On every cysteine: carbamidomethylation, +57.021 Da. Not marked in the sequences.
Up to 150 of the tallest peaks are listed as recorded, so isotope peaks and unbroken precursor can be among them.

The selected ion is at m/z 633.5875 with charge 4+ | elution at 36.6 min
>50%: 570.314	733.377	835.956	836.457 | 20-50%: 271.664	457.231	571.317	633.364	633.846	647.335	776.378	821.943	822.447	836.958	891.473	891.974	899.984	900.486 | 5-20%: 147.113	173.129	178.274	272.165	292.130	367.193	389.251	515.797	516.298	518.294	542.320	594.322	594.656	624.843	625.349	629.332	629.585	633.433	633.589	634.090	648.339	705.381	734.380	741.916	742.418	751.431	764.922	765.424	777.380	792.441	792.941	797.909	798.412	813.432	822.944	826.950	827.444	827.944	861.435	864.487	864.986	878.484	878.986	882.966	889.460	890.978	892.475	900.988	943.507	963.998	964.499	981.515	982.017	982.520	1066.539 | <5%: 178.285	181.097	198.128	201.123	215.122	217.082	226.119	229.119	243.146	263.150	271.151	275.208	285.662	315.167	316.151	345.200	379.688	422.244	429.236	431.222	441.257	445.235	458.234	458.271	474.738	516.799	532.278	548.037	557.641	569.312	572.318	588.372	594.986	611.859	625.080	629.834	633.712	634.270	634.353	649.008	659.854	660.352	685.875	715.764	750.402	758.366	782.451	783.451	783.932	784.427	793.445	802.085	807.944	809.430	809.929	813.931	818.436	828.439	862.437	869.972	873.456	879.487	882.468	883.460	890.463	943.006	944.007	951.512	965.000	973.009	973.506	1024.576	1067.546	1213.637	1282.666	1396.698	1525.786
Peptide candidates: {"RNWLYQSTLRPLNLEEENKK": "confident"}
PTMs: none
Theoretical neutral mass: 2530.3292 Da
Matched intensity: 72%
Measured neutral mass: 2530.321 Da
Residues whose order the peaks leave open: R1-N2, L9-R10, P11-L12
Fragment matches:
y1+ 147.113
b3++ 229.119
NK internal 243.146
b2+ 271.151
y2+ 275.208
b4++ 285.662
YQ internal 292.130
y5-H2O++ 315.167
b5++ 367.193
y6-H2O++ 379.688
y3+ 389.251
a3+ 429.236
b6++ 431.222
y7++ 445.235
b3+ 457.231
b3+ isotope 458.234
STLR internal 458.271
b7++ 474.738
y4+ 518.294
a4+ 542.320
y14+++ 557.641
b4+ 570.314
b4+ isotope 571.317
b4+ 2nd isotope 572.318
precursor-NH3++++ 629.332
precursor-NH3++++ isotope 629.585
precursor-NH3++++ 2nd isotope 629.834
precursor++++ 633.589
y5+ 647.335
y5+ isotope 648.339
b10++ 659.854
b10++ isotope 660.352
a5+ 705.381
b5+ 733.377
b5+ isotope 734.380
y12++ 741.916
y12++ isotope 742.418
y6-H2O+ 758.366
b12++ 764.922
b12++ isotope 765.424
y6+ 776.378
y6+ isotope 777.380
y13-NH3++ 783.932
y13-NH3++ isotope 784.427
y13++ 792.441
y13++ isotope 792.941
y13++ 2nd isotope 793.445
b13-NH3++ 813.432
b13-NH3++ isotope 813.931
b13++ 821.943
b13++ isotope 822.447
b13++ 2nd isotope 822.944
y14-H2O++ 826.950
y14-NH3++ 827.444
y14-NH3++ isotope 827.944
y14-NH3++ 2nd isotope 828.439
y14++ 835.956
y14++ isotope 836.457
y14++ 2nd isotope 836.958
b6+ 861.435
b6+ isotope 862.437
b14-NH3++ 869.972
b14++ 878.484
b14++ isotope 878.986
b14++ 2nd isotope 879.487
y7+ 889.460
y7+ isotope 890.463
y15-H2O++ 890.978
y15-NH3++ 891.473
y15-NH3++ isotope 891.974
y15-NH3++ 2nd isotope 892.475
y15++ 899.984
y15++ isotope 900.486
y15++ 2nd isotope 900.988
b15++ 943.006
b15++ isotope 943.507
b15++ 2nd isotope 944.007
y16-NH3++ 973.009
y16-NH3++ isotope 973.506
y16++ 981.515
y16++ isotope 982.017
y16++ 2nd isotope 982.520
y10+ 1213.637

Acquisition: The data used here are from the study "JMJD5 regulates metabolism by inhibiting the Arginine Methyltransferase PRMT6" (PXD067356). The study covers Homo sapiens and Mus musculus. Proteolysis was carried out with trypsin. Data were collected with HCD fragmentation on Orbitrap Fusion Lumos.